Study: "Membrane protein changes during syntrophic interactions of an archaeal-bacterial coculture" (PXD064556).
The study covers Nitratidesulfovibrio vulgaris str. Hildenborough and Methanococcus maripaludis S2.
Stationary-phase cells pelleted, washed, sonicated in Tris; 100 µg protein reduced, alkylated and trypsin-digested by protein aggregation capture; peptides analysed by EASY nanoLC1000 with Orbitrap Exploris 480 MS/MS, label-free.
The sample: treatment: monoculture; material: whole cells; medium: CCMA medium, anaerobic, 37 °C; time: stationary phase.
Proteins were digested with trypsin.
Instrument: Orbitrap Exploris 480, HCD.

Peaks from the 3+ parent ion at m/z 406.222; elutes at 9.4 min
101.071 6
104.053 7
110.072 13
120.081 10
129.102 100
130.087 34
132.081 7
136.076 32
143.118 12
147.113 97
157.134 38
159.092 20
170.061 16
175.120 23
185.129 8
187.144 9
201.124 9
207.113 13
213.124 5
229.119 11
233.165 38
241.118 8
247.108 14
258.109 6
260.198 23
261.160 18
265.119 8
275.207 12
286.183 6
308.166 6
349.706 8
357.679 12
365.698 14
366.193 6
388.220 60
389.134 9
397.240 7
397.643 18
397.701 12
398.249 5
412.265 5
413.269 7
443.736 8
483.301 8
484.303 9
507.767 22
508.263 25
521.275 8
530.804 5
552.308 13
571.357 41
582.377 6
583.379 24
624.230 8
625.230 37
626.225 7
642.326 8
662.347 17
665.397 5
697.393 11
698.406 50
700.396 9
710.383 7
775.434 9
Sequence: AIQELGNESKK
Confidence in the match: 0.98
Not ruled out: none in contention
Elemental formula: C51H89N15O19
Bonds covered: 5 of 10
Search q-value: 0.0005
Source protein: Methyl-accepting chemotaxis protein (MCP) (MMP0929, Q6LYQ9)
Location: 283-293
Neutral mass: 1215.644 Da
Assigned peaks:
ion	m/z
y1	147.113
y2	275.207
y6	662.347
y7	775.434
y7^2	388.220
b2	185.129
y1-18	129.102
y1-17	130.087
y8-18^2	443.736
y9-18^2	507.767
a2	157.134
immonium Q	101.071